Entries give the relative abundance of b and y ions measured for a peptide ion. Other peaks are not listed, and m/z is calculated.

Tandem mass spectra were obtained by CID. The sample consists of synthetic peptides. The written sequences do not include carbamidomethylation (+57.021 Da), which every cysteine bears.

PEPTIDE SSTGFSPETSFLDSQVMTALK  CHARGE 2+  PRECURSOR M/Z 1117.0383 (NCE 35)
331.234	1	y3
432.282	11	y4
480.209	3	b5
553.300	1	y10++
563.322	13	y5
567.241	6	b6
662.391	9	y6
664.294	2	b7
670.350	2	y12++
720.874	1	y13++
785.395	1	y14++
790.449	9	y7
793.336	5	b8
833.921	36	y15++
877.481	55	y8
894.384	7	b9
950.972	5	y17++
979.482	19	y18++
981.416	7	b10
992.508	43	y9
1030.006	32	y19++
1073.522	14	y20++
1105.592	26	y10
1128.484	2	b11
1241.568	9	b12
1252.661	33	y11
1339.693	39	y12
1356.595	12	b13
1440.740	30	y13
1443.627	3	b14
1569.783	6	y14
1571.686	6	b15
1666.836	100	y15
1670.754	8	b16
1753.868	35	y16
1801.795	6	b17
1902.843	3	b18
1973.880	2	b19

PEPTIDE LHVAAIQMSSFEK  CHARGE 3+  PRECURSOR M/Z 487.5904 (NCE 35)
251.150	2	b2
276.155	1	y2
299.148	1	y5++
303.192	19	b6++
364.668	21	y6++
367.221	73	b7++
421.256	4	b4
423.224	5	y3
428.697	41	y7++
432.742	45	b8++
476.258	21	b9++
492.293	21	b5
510.256	20	y4
519.774	3	b10++
593.308	2	b11++
597.288	54	y5
605.377	52	b6
657.829	11	b12++
728.328	100	y6
733.436	26	b7
856.387	8	y7

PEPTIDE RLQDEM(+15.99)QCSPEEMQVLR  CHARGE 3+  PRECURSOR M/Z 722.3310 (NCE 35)
257.143	1	b4++
288.203	18	y2
387.271	13	y3
388.210	4	y6++
395.182	4	b6++
398.251	9	b3
452.731	2	y7++
459.211	13	b7++
501.258	91	y8++
513.278	7	b4
515.330	15	y4
539.226	33	b8++
544.774	22	y9++
582.742	79	b9++
624.789	10	y10++
631.269	28	b10++
642.321	8	b5
646.370	21	y5
688.818	10	y11++
695.790	21	b11++
760.311	18	b12++
762.336	3	y12++
775.413	14	y6
789.356	7	b6
825.831	10	b13++
826.857	5	y13++
884.371	11	y14++
889.861	29	b14++
904.456	9	y7
917.415	10	b7
939.395	51	b15++
948.400	3	y15++
995.937	49	b16++
1001.508	100	y8
1077.445	13	b8
1088.541	29	y9
1164.477	34	b9
1248.571	6	y10

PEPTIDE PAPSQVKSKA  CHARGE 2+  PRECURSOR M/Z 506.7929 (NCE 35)
169.097	8	b2
218.150	2	y2
305.182	4	y3
398.222	2	b8++
422.748	100	y8++
433.277	5	y4
458.267	8	y9++
462.269	33	b9++
481.241	1	b5
532.345	2	y5
580.309	2	b6
660.404	2	y6
708.404	5	b7
747.436	2	y7
844.489	43	y8
915.526	1	y9

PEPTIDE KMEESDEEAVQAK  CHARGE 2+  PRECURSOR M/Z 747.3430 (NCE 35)
218.150	5	y2
260.143	7	b2
323.182	2	y6++
346.208	28	y3
389.185	10	b3
445.277	23	y4
516.314	41	y5
518.228	12	b4
525.208	3	b9++
574.742	4	b10++
605.260	6	b5
638.772	3	b11++
645.357	29	y6
674.290	9	b12++
683.296	10	y12++
720.287	57	b6
774.399	69	y7
849.329	17	b7
889.426	37	y8
976.458	83	y9
978.372	33	b8
1049.409	46	b9
1105.501	60	y10
1148.478	63	b10
1234.543	86	y11
1276.536	37	b11
1347.573	28	b12
1365.584	100	y12

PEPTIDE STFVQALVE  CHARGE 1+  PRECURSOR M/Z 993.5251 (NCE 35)
431.250	1	y4
435.224	2	b4
559.309	6	y5
563.282	3	b5
634.320	8	b6
658.377	10	y6
747.404	33	b7
805.445	1	y7
846.472	100	b8

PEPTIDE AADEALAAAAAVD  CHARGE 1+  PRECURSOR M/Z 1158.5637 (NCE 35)
642.309	2	b7
713.346	8	b8
784.384	17	b9
855.421	32	b10
926.458	65	b11
1025.526	100	b12

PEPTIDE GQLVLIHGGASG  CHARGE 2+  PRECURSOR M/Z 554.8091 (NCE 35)
163.071	3	y2
186.087	26	b2
234.108	3	y3
243.109	1	y6++
299.171	43	b3
348.151	6	y5
381.237	5	b7++
398.240	33	b4
405.727	1	y9++
409.748	1	b8++
438.259	4	b9++
462.269	16	y10++
473.777	9	b10++
485.210	46	y6
511.324	42	b5
517.293	100	b11++
526.298	27	y11++
598.294	57	y7
624.408	32	b6
711.378	91	y8
761.467	14	b7
810.447	80	y9
818.488	2	b8
875.510	11	b9
923.531	57	y10
946.547	49	b10

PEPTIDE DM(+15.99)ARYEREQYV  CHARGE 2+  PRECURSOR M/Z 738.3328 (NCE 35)
281.150	2	y2
469.711	2	b7++
490.208	1	b4
534.232	6	b8++
571.783	3	y8++
598.262	7	b9++
607.302	9	y9++
679.793	12	b10++
680.819	100	y10++
694.352	14	y5
782.314	7	b6
823.394	2	y6
986.458	8	y7

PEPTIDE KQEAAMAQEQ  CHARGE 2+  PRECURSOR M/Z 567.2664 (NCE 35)
257.161	3	b2
276.119	17	y2
330.163	3	b6++
365.681	2	b7++
386.203	22	b3
404.178	31	y3
457.241	24	b4
475.215	78	y4
494.232	24	b9++
528.278	69	b5
606.255	62	y5
659.318	100	b6
677.292	22	y6
730.355	57	b7
748.329	14	y7
858.414	67	b8
877.372	10	y8
987.456	64	b9
1005.431	9	y9

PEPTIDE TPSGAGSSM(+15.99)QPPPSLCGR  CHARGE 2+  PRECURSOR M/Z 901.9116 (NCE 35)
392.171	6	y3
414.198	5	b5
471.220	2	b6
505.255	4	y4
592.287	2	y5
689.340	6	y6
730.835	3	y14++
759.345	6	y15++
786.393	18	y7
792.319	2	b9
802.861	6	y16++
851.388	6	y17++
883.445	100	y8
920.378	17	b10
1011.504	8	y9
1017.431	4	b11
1114.483	2	b12
1158.539	4	y10
1245.571	6	y11
1298.568	2	b14
1332.604	3	y12
1389.625	6	y13
1411.652	4	b15
1571.683	2	b16
1604.716	1	y16

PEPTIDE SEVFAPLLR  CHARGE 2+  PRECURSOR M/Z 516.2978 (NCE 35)
217.082	31	b2
288.203	5	y2
316.150	31	b3
358.726	2	y6++
401.287	2	y3
408.261	24	y7++
463.219	19	b4
472.782	2	y8++
498.340	100	y4
534.256	25	b5
569.377	47	y5
716.445	67	y6
744.393	1	b7
815.514	28	y7